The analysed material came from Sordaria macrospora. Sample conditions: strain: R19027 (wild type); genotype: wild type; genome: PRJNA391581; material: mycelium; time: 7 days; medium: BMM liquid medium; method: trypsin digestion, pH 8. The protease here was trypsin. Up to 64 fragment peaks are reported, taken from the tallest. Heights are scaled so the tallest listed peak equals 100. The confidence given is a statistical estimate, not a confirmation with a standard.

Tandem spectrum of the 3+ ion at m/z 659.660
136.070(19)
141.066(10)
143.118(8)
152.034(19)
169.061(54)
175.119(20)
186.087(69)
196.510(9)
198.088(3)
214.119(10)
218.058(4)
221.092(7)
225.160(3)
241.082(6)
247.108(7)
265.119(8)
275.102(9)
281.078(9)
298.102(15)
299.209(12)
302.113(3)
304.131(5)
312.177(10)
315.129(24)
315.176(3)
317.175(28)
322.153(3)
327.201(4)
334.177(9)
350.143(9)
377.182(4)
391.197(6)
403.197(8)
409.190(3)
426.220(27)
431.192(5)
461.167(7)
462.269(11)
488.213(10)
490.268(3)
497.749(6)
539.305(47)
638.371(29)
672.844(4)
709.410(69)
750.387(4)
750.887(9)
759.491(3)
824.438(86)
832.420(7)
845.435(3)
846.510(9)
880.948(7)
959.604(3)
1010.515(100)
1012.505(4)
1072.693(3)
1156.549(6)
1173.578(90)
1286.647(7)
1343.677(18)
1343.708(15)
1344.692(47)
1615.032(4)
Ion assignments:
| m/z | ion |
|---|---|
| 169.061 | b2-NH3 |
| 175.119 | y1 |
| 186.087 | b2 |
| 214.119 | int(GVG) |
| 221.092 | int(YG) |
| 298.102 | b3-NH3 |
| 302.113 | int(WD) |
| 312.177 | y2 |
| 315.129 | b3 |
| 327.201 | int(VLN) |
| 334.177 | int(GLY) |
| 377.182 | int(YGVG) |
| 409.190 | y3-NH3 |
| 426.220 | y3 |
| 461.167 | b4-NH3 |
| 539.305 | y4 |
| 638.371 | y5 |
| 709.410 | y6 |
| 750.387 | y13 2+ |
| 824.438 | y7 |
| 1010.515 | y8 |
| 1156.549 | y9-NH3 |
| 1173.578 | y9 |
| 1343.677 | y11 |
Leading candidate: GQEYGVGLYWDAVLNHR 99%
Modifications: none | Calculated monoisotopic mass: 1975.9541 Da | Intensity explained: 67% | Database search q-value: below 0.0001 | From protein: Glycosyl hydrolase family 13 catalytic domain-containing protein (SMACR_08188, A0A8S8ZMW5) | Organism: Sordaria macrospora | Observed mass: 1975.958 Da | Order not fixed by the main ion series: G1-Q2, G5-V6, G7-L8